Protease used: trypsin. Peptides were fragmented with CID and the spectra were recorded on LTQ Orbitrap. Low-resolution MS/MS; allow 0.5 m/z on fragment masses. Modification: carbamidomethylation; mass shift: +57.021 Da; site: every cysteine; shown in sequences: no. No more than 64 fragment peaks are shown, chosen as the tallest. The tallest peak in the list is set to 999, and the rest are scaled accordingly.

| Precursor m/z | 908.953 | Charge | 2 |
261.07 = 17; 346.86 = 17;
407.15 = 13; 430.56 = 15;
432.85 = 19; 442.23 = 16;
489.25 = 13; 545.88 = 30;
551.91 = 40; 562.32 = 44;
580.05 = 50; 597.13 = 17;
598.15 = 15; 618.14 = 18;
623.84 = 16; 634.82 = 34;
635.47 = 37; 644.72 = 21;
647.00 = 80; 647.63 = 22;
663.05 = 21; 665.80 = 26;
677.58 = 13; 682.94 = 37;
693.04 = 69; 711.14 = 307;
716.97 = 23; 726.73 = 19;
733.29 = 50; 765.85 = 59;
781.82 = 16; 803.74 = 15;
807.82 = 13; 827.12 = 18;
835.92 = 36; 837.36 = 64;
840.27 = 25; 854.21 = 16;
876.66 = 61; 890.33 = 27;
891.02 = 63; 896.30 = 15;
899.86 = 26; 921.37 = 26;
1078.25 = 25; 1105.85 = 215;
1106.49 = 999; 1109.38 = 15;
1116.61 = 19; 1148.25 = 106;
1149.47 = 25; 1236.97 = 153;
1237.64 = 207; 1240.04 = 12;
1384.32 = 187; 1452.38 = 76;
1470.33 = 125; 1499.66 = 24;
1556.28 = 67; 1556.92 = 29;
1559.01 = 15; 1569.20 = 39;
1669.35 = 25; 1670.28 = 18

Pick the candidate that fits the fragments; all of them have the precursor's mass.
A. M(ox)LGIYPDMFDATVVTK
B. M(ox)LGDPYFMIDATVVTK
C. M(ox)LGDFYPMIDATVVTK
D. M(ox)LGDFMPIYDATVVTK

M(ox)LGDFMPIYDATVVTK (D).

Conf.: confident
Interpreted peaks:
| m/z | ion |
|---|---|
| 551.91 | a5 |
| 580.05 | b5 |
| 682.94 | a6 |
| 711.14 | b6 |
| 733.29 | y7 |
| 899.86 | prec-H2O++ |
| 921.37 | b8 |
| 1106.49 | y10 |
| 1237.64 | y11 |
| 1384.32 | y12 |
| 1452.38 | b13-H2O |
| 1470.33 | b13 |
| 1499.66 | y13 |